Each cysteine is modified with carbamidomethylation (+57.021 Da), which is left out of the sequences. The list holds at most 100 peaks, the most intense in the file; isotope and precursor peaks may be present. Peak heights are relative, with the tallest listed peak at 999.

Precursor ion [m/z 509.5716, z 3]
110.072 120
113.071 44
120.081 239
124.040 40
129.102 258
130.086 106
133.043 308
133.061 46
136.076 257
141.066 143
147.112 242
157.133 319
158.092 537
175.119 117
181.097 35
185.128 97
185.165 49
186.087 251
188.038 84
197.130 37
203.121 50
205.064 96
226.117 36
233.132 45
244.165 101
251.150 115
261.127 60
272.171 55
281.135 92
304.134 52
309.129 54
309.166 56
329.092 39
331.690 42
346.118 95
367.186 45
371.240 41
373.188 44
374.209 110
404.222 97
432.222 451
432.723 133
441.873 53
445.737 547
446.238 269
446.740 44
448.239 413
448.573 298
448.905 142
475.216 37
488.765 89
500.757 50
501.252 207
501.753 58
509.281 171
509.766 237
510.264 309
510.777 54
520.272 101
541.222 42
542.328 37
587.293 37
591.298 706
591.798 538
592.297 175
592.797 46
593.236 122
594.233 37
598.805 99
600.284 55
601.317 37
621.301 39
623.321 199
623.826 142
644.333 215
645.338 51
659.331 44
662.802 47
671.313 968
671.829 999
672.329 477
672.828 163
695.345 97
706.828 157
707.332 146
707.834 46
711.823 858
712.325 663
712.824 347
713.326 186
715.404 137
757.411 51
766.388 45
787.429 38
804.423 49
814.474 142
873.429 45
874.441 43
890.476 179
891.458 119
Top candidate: NACYQPMSFRPR
Assignment confidence: secure
Molecular formula: C65H99N21O18S2
Monoisotopic mass: 1525.6918 Da
Error: +0.7 ppm
Explained intensity: 35%
From protein: ATPase family AAA domain-containing protein 2 (ATAD2, Q6PL18)
Residues: 783-794
Species: Homo sapiens
Measured neutral mass: 1525.693 Da
Stretches of unproven order: Y4-Q5, P6-M7, S8-R10
Fragment annotation: 671.313 [y10++], 591.298 [y9++], 445.737 [y7++], 591.798 [y9++ isotope], 158.092 [a2+], 133.043 [imm(C(cam))], 446.238 [y7++ isotope], 136.076 [imm(Y)], 186.087 [b2+], 120.081 [imm(F)], 501.252 [y8-NH3++], 592.297 [y9++ 2nd isotope], 706.828 [y11++], 707.332 [y11++ isotope], 175.119 [y1+], 346.118 [b3+], 501.753 [y8-NH3++ isotope], 272.171 [y2+], 500.757 [y8-H2O++], 662.802 [y10-NH3++], 592.797 [y9++ 3rd isotope], 707.834 [y11++ 2nd isotope], 446.740 [y7++ 2nd isotope], 331.690 [y5++], 329.092 [b3-NH3+]

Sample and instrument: The sample was prepared from Homo sapiens. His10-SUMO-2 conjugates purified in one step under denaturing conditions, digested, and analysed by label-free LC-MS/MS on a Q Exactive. Sample details: strain: U2OS; treatment: hydroxyurea; time: 2 h; extract: His10-SUMO-2 conjugate purification (denaturing). Proteins were cut into peptides with trypsin. Spectra were acquired by HCD fragmentation.